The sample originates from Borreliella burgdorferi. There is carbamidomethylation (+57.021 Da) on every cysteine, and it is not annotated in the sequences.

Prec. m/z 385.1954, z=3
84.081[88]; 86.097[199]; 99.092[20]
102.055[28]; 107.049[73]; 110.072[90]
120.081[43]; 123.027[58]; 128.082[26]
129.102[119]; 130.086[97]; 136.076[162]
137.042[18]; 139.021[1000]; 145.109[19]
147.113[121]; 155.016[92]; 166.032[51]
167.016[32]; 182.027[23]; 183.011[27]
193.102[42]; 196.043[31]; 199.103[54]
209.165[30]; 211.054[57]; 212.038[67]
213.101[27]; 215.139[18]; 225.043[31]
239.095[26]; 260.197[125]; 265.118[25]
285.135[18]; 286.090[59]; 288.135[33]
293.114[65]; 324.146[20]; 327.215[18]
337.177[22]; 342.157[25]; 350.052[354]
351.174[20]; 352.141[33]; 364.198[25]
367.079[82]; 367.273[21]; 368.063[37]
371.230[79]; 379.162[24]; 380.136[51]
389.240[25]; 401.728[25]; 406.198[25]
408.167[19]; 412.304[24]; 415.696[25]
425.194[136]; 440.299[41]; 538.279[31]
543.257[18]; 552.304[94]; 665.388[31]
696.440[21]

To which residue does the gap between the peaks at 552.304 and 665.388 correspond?
The spacing of 113.084 matches leucine or isoleucine (L/I), whose residue mass is 113.084.

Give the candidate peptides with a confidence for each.
M(+15.99)GFHIYEIK (0.99)

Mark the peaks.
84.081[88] [immonium K-NH3]; 86.097[199] [immonium L/I]; 99.092[20] [unassigned]
102.055[28] [immonium E]; 107.049[73] [unassigned]; 110.072[90] [immonium H]
120.081[43] [immonium F]; 123.027[58] [unassigned]; 128.082[26] [unassigned]
129.102[119] [y1-H2O]; 130.086[97] [y1-NH3]; 136.076[162] [immonium Y]
137.042[18] [unassigned]; 139.021[1000] [unassigned]; 145.109[19] [unassigned]
147.113[121] [y1]; 155.016[92] [unassigned]; 166.032[51] [unassigned]
167.016[32] [unassigned]; 182.027[23] [unassigned]; 183.011[27] [unassigned]
193.102[42] [unassigned]; 196.043[31] [unassigned]; 199.103[54] [unassigned]
209.165[30] [unassigned]; 211.054[57] [unassigned]; 212.038[67] [unassigned]
213.101[27] [unassigned]; 215.139[18] [unassigned]; 225.043[31] [unassigned]
239.095[26] [unassigned]; 260.197[125] [y2]; 265.118[25] [unassigned]
285.135[18] [unassigned]; 286.090[59] [unassigned]; 288.135[33] [b3-CH4SO]
293.114[65] [unassigned]; 324.146[20] [unassigned]; 327.215[18] [unassigned]
337.177[22] [unassigned]; 342.157[25] [GFH internal]; 350.052[354] [unassigned]
351.174[20] [unassigned]; 352.141[33] [unassigned]; 364.198[25] [unassigned]
367.079[82] [unassigned]; 367.273[21] [unassigned]; 368.063[37] [unassigned]
371.230[79] [y3-H2O]; 379.162[24] [unassigned]; 380.136[51] [unassigned]
389.240[25] [y3]; 401.728[25] [y6²⁺]; 406.198[25] [IYE internal]
408.167[19] [unassigned]; 412.304[24] [unassigned]; 415.696[25] [unassigned]
425.194[136] [b4-CH4SO]; 440.299[41] [unassigned]; 538.279[31] [b5-CH4SO]
543.257[18] [HIYE internal]; 552.304[94] [y4]; 665.388[31] [y5]
696.440[21] [unassigned]

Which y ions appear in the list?
y1, y2, y3, y4, y5 and y6.